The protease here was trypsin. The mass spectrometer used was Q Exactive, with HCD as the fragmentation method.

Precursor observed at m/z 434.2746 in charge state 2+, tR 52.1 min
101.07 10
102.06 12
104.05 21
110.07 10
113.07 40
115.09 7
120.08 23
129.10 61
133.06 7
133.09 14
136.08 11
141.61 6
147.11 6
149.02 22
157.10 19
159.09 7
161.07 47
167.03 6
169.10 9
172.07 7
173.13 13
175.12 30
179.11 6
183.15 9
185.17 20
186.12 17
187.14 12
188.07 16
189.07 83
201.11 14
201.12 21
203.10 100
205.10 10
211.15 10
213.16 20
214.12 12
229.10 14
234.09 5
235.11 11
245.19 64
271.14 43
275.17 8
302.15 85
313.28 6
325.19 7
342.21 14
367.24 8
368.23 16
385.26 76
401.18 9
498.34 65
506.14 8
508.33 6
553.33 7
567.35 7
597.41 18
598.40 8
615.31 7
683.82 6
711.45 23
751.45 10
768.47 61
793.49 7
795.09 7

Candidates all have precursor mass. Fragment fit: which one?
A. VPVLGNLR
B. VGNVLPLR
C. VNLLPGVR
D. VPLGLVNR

Choice B, VGNVLPLR. Matched fragment ions of the b and y series: 2 for A, 8 for B, 3 for C and 3 for D.

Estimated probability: 99%
Peak labels: y3 385.26; y4 498.34; a2 129.10; y7 768.47; b3 271.14; y1 175.12; y6 711.45; b2 157.10; y5 597.41; y3-NH3 368.23; y7-NH3 751.45